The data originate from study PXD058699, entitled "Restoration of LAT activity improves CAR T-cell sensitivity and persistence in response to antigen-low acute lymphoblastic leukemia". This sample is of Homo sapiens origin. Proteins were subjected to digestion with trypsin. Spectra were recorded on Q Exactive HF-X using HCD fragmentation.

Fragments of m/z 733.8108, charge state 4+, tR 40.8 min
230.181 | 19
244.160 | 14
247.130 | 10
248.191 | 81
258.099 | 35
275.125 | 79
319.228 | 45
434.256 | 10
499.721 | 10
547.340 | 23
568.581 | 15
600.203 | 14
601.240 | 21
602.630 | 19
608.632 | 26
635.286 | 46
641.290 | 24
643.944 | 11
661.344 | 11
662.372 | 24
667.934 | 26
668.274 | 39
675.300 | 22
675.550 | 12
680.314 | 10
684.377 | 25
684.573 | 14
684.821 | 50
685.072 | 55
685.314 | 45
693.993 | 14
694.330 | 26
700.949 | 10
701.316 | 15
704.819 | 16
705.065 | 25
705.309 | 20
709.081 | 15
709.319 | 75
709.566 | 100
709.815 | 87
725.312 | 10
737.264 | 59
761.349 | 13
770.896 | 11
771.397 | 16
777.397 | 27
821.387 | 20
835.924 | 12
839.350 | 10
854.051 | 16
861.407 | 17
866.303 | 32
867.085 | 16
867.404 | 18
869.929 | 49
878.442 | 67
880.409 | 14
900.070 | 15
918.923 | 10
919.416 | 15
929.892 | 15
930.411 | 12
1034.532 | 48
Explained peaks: y2 (248.191); y3 (319.228); y4 (434.256); y5 (547.340); y6 (662.372); y7 (777.397); y8 (878.442); y10 (1034.532); y14(2+) (770.896); y16(2+) (918.923); b2 (275.125); y2-H2O (230.181); y8-NH3 (861.407); y16-H3PO4(2+) (869.929); b6-H3PO4 (737.264); b7-H3PO4 (866.303); b8-H3PO4(2+) (499.721); a2 (247.130); precursor-H3PO4(4+) (709.319); precursor-H3PO4(4+) iso1 (709.566); precursor-H3PO4(4+) iso2 (709.815); y14(2+) iso1 (771.397); y16(2+) iso1 (919.416)
What it could be:
  HHYDS[Phospho]DEK[Label:2H(4)]S[Phospho]ETR[Label:13C(6)]ENGVTDDLDAPK[Label:2H(4)], 0.80
  HHYDS[Phospho]DEK[Label:2H(4)]SET[Phospho]R[Label:13C(6)]ENGVTDDLDAPK[Label:2H(4)], 0.20
Too few site-determining ions to place the modification firmly.
Protein's organism: Homo sapiens